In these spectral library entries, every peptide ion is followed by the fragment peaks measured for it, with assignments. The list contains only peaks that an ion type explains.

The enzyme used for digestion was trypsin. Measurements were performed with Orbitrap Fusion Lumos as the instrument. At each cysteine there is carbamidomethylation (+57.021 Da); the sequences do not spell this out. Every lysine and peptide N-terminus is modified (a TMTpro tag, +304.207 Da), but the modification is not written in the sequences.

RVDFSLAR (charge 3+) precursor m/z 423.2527
120.081,231 [imm. F]
175.119,771 [y_1]
229.129,192 [y_2-NH3]
231.161,123 [b_1^2+]
235.107,107 [internal-FS]
246.156,183 [y_2]
305.215,98 [intact tag]
338.209,921 [b_3^2+]
342.214,61 [y_3-NH3]
359.240,200 [y_3]
446.272,475 [y_4]
455.259,262 [b_5^2+]
593.339,999 [y_5]
658.383,282 [b_3-NH3]
690.352,64 [y_6-H2O]
708.366,375 [y_6]
807.435,382 [y_7]
909.508,71 [b_5]
Match probability: 99%

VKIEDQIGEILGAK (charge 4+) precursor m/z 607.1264
305.214,116 [intact tag]
451.318,999 [y_1]
475.338,208 [b_3^2+]
522.355,427 [y_2]
579.377,591 [y_3]
597.368,273 [b_5^2+]
661.398,672 [b_6^2+]
692.456,219 [y_4]
717.941,182 [b_7^2+]
746.452,205 [b_8^2+]
810.972,649 [b_9^2+]
Match probability: 99%